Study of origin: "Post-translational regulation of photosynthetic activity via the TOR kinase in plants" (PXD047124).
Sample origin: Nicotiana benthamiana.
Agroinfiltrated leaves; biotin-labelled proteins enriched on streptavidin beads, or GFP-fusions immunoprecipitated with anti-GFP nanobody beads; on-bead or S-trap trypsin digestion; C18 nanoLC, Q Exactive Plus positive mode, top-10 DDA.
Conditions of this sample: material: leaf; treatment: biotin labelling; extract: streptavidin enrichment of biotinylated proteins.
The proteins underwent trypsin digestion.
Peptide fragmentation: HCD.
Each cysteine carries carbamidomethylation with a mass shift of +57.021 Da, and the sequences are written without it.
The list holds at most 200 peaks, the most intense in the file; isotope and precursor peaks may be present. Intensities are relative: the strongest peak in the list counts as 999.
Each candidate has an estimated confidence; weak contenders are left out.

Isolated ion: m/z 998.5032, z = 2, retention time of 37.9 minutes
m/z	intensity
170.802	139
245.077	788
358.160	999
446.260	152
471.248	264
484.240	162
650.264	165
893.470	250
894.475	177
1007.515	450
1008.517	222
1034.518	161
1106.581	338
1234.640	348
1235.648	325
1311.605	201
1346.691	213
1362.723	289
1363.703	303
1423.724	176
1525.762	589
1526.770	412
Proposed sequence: DELLYQQVNYGNIEGIK - 99%
Modified residues: none
Chemical formula: C89H138N22O30
Mass error: -1.5 ppm
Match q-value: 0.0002
Stretches of unproven order: D1-E2, Y5-Q6, Y10-I13, E14-K17
Peaks accounted for:
b2: 245.077
b3: 358.160
y4: 446.260
b4: 471.248
y8: 893.470
y8 M+1: 894.475
y9: 1007.515
y9 M+1: 1008.517
y10: 1106.581
y11: 1234.640
y11 M+1: 1235.648
y13: 1525.762
y13 M+1: 1526.770